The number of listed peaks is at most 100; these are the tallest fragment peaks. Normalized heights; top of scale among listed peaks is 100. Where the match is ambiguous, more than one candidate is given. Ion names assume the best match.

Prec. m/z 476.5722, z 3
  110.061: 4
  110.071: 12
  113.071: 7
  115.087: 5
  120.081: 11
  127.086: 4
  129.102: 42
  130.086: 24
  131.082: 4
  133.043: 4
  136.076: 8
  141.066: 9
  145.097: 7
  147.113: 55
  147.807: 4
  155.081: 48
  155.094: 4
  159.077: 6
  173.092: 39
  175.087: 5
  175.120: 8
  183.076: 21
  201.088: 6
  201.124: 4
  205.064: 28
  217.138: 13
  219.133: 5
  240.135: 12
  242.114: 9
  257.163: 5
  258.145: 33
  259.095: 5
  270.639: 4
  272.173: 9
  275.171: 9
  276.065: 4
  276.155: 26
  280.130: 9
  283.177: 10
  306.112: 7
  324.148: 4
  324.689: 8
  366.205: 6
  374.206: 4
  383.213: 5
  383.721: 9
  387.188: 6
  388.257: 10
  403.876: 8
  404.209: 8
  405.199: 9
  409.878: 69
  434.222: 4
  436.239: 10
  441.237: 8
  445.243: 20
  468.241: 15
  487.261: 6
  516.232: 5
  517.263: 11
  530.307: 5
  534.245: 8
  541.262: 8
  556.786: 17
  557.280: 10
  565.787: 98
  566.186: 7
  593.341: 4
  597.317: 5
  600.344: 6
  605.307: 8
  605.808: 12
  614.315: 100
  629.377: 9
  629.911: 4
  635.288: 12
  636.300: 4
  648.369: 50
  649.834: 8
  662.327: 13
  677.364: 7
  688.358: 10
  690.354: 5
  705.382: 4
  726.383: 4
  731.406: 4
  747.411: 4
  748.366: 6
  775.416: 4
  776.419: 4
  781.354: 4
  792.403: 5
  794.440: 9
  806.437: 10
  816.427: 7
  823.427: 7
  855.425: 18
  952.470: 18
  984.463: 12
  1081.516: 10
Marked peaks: y1-H2O (129.10) | y1-NH3 (130.09) | y1 (147.11) | a2 (173.09) | b2-H2O (183.08) | b2 (201.09) | y2-H2O (258.15) | y2 (276.16) | b3-H2O (280.13) | y3-H2O (387.19) | y3 (405.20) | y10³⁺ (409.88) | y4-H2O (516.23) | y8²⁺ (517.26) | y4 (534.25) | y9-H2O²⁺ (556.79) | y9-NH3²⁺ (557.28) | y9²⁺ (565.79) | int PPREL (593.34) | y10-H2O²⁺ (605.31) | y10-NH3²⁺ (605.81) | y10²⁺ (614.32) | y5 (635.29) | y11²⁺ (649.83) | b6-H2O (662.33) | int PRELTE (726.38) | y6 (748.37) | b7-H2O (775.42)
Sequences that fit:
1. EAPPRELTEEEK, 99%
Theoretical neutral mass: 1426.6940 Da | Intensity explained: 51% | Cleavages seen: 10 of 11 | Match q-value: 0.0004 | Observed mass: 1426.695 Da

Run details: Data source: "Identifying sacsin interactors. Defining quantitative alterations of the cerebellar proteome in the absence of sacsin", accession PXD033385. The study's record names Homo sapiens and Mus musculus. Recorded for this sample: strain: C57BL/6; material: cerebellum; genotype: Sacs knockout; extract: whole tissue lysate (8 M urea); method: Orbitrap Exploris 480. Proteins were cut into peptides with trypsin. Fragmentation type: HCD.